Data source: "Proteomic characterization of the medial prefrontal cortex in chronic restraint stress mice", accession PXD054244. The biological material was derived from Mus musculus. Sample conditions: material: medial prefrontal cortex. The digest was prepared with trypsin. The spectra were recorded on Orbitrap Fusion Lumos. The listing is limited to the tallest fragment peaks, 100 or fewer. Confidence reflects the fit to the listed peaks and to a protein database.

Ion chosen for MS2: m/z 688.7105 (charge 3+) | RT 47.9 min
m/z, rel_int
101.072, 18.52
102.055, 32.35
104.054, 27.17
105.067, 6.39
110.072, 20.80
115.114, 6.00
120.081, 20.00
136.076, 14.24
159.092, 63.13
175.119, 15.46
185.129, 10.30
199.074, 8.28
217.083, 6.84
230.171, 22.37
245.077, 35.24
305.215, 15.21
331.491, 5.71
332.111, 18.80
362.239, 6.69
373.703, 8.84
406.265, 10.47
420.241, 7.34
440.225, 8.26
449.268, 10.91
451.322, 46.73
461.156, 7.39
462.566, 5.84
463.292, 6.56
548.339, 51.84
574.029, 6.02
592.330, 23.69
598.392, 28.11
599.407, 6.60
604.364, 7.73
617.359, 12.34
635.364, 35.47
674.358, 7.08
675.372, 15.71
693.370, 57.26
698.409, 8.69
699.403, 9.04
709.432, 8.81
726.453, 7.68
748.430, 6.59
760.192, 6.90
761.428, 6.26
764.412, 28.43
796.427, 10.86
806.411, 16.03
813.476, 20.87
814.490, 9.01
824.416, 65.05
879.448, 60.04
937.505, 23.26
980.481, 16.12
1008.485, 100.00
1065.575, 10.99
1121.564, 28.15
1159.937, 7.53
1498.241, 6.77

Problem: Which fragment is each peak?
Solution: 101.072 is immonium Q | 102.055 is immonium E | 104.054 is immonium M | 120.081 is immonium F | 159.092 is immonium W | 305.215 is tag ion | 406.265 is b1 | 451.322 is y1 | 463.292 is b2 | 592.330 is b3 | 598.392 is y2 | 675.372 is b4-H2O | 693.370 is b4 | 709.432 is y3-NH3 | 726.453 is y3 | 796.427 is a5 | 806.411 is b5-H2O | 813.476 is y4 | 824.416 is b5 | 937.505 is b6 | 1065.575 is b7

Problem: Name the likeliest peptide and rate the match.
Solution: [+304.2071]-TGETMIQWSQFK[+304.2071]
Estimated confidence: very strong, 99%

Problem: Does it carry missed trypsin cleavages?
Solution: It has none.